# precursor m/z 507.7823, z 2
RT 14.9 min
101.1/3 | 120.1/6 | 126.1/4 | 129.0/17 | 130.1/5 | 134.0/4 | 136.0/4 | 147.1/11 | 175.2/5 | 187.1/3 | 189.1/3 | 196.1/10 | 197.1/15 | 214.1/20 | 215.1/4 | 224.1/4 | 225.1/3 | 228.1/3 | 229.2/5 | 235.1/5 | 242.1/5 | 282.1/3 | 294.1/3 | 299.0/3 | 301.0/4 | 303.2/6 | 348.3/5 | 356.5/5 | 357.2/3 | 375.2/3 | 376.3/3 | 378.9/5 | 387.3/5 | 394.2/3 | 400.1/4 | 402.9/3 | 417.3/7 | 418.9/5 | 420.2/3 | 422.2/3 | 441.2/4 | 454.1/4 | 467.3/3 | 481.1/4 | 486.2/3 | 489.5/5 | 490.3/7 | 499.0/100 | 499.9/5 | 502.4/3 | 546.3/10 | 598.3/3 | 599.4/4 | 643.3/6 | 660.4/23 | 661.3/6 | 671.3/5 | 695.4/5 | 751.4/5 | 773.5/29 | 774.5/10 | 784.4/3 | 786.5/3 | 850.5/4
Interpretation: QILNENGVK
Est. probability: 99%
Chemical formula: C43H75N13O15 | Matched intensity: 59% | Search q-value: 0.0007 | Protein's organism: Ruminiclostridium cellulolyticum | Neutral mass: 1013.550 Da | Order not shown by the fragments: Q1-I2, G7-V8
Annotated peaks:
101.1/3 [a1+] | 120.1/6 [n/a] | 126.1/4 [n/a] | 129.0/17 [y1-H2O+] | 130.1/5 [n/a] | 134.0/4 [n/a] | 136.0/4 [n/a] | 147.1/11 [y1+] | 175.2/5 [n/a] | 187.1/3 [n/a] | 189.1/3 [n/a] | 196.1/10 [n/a] | 197.1/15 [n/a] | 214.1/20 [a2+] | 215.1/4 [n/a] | 224.1/4 [b2-H2O+] | 225.1/3 [n/a] | 228.1/3 [n/a] | 229.2/5 [y2-NH3+] | 235.1/5 [n/a] | 242.1/5 [b2+] | 282.1/3 [n/a] | 294.1/3 [n/a] | 299.0/3 [n/a] | 301.0/4 [n/a] | 303.2/6 [y3+] | 348.3/5 [n/a] | 356.5/5 [n/a] | 357.2/3 [n/a] | 375.2/3 [n/a] | 376.3/3 [n/a] | 378.9/5 [n/a] | 387.3/5 [n/a] | 394.2/3 [n/a] | 400.1/4 [n/a] | 402.9/3 [n/a] | 417.3/7 [y4+] | 418.9/5 [n/a] | 420.2/3 [n/a] | 422.2/3 [n/a] | 441.2/4 [n/a] | 454.1/4 [n/a] | 467.3/3 [n/a] | 481.1/4 [n/a] | 486.2/3 [n/a] | 489.5/5 [n/a] | 490.3/7 [n/a] | 499.0/100 [parent-H2O++] | 499.9/5 [n/a] | 502.4/3 [n/a] | 546.3/10 [y5+] | 598.3/3 [b5+] | 599.4/4 [n/a] | 643.3/6 [y6-NH3+] | 660.4/23 [y6+] | 661.3/6 [y6+ isotope] | 671.3/5 [n/a] | 695.4/5 [b6-NH3+] | 751.4/5 [b7-H2O+] | 773.5/29 [y7+] | 774.5/10 [y7+ isotope] | 784.4/3 [n/a] | 786.5/3 [n/a] | 850.5/4 [b8-H2O+]

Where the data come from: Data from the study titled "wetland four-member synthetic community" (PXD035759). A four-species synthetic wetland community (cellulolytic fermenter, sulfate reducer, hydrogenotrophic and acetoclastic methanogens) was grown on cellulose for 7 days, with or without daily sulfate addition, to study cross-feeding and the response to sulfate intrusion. Sample conditions: organism: Ruminiclostridium cellulolyticum + Desulfovibrio vulgaris + Methanospirillum hungatei + Methanosaeta concilii; strain: H10 + Hildenborough + JF-1 + GP6; material: cells (quad-culture cell pellet); medium: modified VM medium with 10 g/L cellulose. The protease used was trypsin. MS/MS on LTQ Orbitrap Elite, fragmentation by HCD. The fragment scans are low resolution (about ±0.5 m/z).